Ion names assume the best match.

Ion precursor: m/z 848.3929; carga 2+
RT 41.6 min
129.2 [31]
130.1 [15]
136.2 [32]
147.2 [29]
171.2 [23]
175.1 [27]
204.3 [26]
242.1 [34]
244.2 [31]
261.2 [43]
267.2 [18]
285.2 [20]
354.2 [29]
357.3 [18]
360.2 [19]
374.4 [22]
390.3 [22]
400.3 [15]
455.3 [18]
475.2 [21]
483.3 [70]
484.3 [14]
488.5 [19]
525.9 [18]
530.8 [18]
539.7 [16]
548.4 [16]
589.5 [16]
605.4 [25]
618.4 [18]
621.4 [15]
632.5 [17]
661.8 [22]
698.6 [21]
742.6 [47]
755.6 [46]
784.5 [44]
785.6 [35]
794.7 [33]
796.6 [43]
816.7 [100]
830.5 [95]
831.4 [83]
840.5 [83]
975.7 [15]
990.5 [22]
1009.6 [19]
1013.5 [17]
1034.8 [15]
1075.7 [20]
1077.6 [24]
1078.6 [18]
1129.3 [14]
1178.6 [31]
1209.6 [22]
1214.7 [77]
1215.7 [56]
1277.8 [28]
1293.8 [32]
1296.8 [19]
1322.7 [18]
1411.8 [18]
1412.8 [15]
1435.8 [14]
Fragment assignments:
* 147.2 = y1
* 261.2 = y2
* 374.4 = y3
* 618.4 = y5
* 548.4 = y9++
* 1296.8 = y12
* 1411.8 = y13
* 285.2 = b2
* 400.3 = b3
* 1209.6 = b11
* 605.4 = b11++
* 1322.7 = b12
* 661.8 = b12++
* 1435.8 = b13
* 129.2 = y1-H2O
* 357.3 = y3-NH3
* 1077.6 = y9-H2O
* 267.2 = b2-H2O
* 136.2 = immonium Y
* 1412.8 = y13 isotope
Potential peptides:
* HM[Oxidation]DGSGVNTYMLINK (prob. 0.55)
* H[Oxidation]MDGSGVNTYMLINK (prob. 0.15)
Localization is not certain.
Neutral mass: 1694.771 Da

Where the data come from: Taxonomy: Arabidopsis thaliana. Sample details: material: seedlings; time: 10 days old. The protein sample was treated with trypsin for digestion. For these measurements the instrument was Orbitrap Fusion. Fragments were measured at unit resolution, so match them within 0.5 m/z.